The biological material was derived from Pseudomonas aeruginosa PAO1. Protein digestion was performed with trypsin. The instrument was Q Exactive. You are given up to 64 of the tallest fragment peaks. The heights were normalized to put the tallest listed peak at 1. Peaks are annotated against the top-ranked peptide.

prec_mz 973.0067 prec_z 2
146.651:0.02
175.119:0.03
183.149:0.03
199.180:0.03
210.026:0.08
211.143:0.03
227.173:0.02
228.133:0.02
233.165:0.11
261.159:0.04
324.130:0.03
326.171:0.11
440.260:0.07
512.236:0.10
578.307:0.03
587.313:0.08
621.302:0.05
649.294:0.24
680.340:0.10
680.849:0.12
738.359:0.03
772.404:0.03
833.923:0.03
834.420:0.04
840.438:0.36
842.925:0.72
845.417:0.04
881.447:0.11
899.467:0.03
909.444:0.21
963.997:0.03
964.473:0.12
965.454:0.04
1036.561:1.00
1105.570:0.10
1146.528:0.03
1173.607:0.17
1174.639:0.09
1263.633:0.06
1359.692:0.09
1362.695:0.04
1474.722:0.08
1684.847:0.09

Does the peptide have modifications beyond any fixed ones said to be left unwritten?
No, none to report.

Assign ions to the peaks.
y1 175.119
internal LP-CO 183.149
internal LP 211.143
a2 233.165
b2 261.159
internal GEH 324.130
internal PLD 326.171
y4 440.260
internal PLDGE 512.236
y11-H2O²⁺ 578.307
y11²⁺ 587.313
internal PLDGEH 649.294
y13²⁺ 680.340
y16-H2O²⁺ 833.923
y16-NH3²⁺ 834.420
y8 840.438
y16²⁺ 842.925
a8 881.447
y17²⁺ 899.467
b8 909.444
precursor-H2O²⁺ 963.997
y10 1036.561
b10 1105.570
y13 1359.692
y14 1474.722
y16 1684.847

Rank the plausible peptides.
FLPLDGEHPVPMATPAPR (99%)

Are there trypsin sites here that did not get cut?
No missed sites.

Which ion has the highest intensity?
The signal at m/z 1036.561 is annotated y10: the last 10 residues (PVPMATPAPR), charge 1+.